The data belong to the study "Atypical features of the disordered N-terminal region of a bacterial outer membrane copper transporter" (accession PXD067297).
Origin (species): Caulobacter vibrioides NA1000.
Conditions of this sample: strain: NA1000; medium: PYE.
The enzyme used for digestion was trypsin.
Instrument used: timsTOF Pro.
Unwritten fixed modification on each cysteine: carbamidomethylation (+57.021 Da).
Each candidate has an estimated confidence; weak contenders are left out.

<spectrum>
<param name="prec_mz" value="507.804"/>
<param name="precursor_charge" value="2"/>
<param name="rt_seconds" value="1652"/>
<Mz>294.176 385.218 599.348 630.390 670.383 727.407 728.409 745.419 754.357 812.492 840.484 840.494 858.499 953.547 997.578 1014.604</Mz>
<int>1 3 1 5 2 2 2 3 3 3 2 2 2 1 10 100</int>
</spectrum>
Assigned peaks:
* 630.390 = y6
* 745.419 = y7 +D
* 858.499 = y8 +L
* 385.218 = b3 +RLD
* 599.348 = b5 +IT
* 670.383 = b6 +A
* 727.407 = b7 +G
* 840.494 = b8 +L
* 812.492 = a8
* 1014.604 = prec
Shortlist:
  RLDITAGLR (strong)
Mods: none
Monoisotopic mass: 1013.5982 Da
Matched intensity: 87%
Bond coverage: 7 of 8
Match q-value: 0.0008
Order not fixed by the main ion series: I4-T5